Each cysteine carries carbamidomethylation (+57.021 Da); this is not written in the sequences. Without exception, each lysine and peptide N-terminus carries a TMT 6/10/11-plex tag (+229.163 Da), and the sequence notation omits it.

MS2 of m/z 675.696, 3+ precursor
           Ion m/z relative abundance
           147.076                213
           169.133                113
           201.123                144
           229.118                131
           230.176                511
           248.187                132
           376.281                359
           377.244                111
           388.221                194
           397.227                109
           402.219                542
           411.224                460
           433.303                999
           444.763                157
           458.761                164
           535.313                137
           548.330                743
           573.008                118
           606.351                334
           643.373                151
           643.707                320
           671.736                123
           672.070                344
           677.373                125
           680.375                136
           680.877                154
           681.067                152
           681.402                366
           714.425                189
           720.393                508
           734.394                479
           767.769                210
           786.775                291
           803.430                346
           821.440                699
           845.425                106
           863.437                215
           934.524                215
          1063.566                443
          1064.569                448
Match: FTGANTLEVEGEN(deam)GK (high)
PTMs: deamidation on N13
Molecular formula: C82[13C]8H143N19[15N]2O31
Calculated mass: 2024.0468 Da
Source protein: Dihydrolipoyl dehydrogenase (lpdA, P0A9P2)
Stretches of unproven order: T2-G3
Peak assignments: y1 = 376.281, b1 = 377.244, y2 = 433.303, b3 = 535.313, y3 = 548.330, b4 = 606.351, y4 = 677.373, b5 = 720.393, y5 = 734.394, b6-H2O = 803.430, b6 = 821.440, y6-H2O = 845.425, y6 = 863.437, b7 = 934.524, b8 = 1063.566, b8+i = 1064.569

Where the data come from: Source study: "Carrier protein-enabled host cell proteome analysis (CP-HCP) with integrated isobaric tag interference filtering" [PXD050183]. The sample derives from Escherichia coli. Conditions of this sample: strain: DH5-alpha; material: cell lysate digest; medium: LB broth. Peptides were produced with trypsin as the protease. How were the spectra acquired? On Orbitrap Fusion, using HCD.